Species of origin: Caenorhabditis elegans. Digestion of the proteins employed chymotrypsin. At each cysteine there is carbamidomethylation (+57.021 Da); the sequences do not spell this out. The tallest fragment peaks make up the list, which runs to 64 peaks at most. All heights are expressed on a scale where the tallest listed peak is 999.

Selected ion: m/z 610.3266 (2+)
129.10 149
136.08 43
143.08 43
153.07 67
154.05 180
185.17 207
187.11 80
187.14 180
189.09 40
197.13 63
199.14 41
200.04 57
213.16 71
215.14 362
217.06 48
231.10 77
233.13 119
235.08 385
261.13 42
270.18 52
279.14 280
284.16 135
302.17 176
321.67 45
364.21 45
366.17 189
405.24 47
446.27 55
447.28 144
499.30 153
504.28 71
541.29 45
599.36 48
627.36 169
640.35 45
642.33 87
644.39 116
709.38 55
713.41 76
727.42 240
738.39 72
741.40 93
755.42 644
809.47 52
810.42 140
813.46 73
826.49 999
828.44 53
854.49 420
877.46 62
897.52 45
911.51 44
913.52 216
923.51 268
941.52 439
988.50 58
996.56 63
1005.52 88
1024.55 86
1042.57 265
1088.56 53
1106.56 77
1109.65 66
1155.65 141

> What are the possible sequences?
ITQRQQVSM(+15.99)L
Chance of being right: 0.99

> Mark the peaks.
187.14 (a2+) | 197.13 (b2-H2O+) | 215.14 (b2+) | 261.13 (y2-H2O+) | 279.14 (y2+) | 302.17 (y3-CH4SO+) | 366.17 (y3+) | 499.30 (b4+) | 541.29 (internal-QRQQ) | 599.36 (a5+) | 627.36 (b5+) | 727.42 (a6+) | 738.39 (b6-NH3+) | 755.42 (b6+) | 813.46 (y7-CH4SO+) | 826.49 (a7+) | 854.49 (b7+) | 877.46 (y7+) | 913.52 (a8+) | 923.51 (b8-H2O+) | 941.52 (b8+) | 1005.52 (y8+) | 1024.55 (b9-CH4SO+) | 1042.57 (y9-CH4SO+) | 1088.56 (b9+) | 1106.56 (y9+)